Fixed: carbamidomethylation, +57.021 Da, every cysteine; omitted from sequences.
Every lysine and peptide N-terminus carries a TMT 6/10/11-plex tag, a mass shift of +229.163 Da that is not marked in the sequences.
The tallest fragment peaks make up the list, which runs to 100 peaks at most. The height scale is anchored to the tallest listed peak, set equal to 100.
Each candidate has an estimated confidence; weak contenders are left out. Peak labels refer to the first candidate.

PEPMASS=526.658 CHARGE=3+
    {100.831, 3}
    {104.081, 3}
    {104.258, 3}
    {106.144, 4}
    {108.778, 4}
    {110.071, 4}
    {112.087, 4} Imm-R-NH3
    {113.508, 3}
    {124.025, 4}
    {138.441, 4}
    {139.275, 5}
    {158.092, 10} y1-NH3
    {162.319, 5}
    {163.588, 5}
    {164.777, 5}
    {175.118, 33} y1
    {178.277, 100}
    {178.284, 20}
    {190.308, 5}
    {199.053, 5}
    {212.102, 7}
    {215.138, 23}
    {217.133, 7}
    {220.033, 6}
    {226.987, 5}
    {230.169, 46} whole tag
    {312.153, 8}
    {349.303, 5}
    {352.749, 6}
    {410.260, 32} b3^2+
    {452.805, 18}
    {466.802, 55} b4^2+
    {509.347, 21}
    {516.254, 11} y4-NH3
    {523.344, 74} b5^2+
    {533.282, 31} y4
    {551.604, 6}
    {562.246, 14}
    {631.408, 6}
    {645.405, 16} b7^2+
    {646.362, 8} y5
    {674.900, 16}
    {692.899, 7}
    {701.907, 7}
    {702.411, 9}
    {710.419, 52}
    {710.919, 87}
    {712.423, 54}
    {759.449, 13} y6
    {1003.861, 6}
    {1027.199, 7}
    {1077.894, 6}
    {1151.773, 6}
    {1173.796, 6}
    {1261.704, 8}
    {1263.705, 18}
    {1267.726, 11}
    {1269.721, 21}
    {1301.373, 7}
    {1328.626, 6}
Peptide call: TMKIIPFNR - 99%
Monoisotopic mass: 1576.9529 Da | Share of listed intensity explained: 34% | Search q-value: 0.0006 | Residues whose order the peaks leave open: T1-K3, P6-F7

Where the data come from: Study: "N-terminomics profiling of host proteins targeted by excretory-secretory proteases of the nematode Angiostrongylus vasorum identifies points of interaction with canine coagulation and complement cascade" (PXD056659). The study covers Canis lupus familiaris and Angiostrongylus vasorum. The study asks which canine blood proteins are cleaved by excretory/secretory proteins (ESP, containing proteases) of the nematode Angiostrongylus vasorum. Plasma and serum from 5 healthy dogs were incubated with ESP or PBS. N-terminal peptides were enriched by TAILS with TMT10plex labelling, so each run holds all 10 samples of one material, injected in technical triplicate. Conditions of this sample: material: serum; health: healthy; tmt channels: Angiostrongylus vasorum ESP-treated and PBS control, 5 dogs each; extract: post-polymer N-terminal peptides (TAILS). Proteolysis was carried out with trypsin. Which instrument and fragmentation? Orbitrap Fusion Lumos and HCD.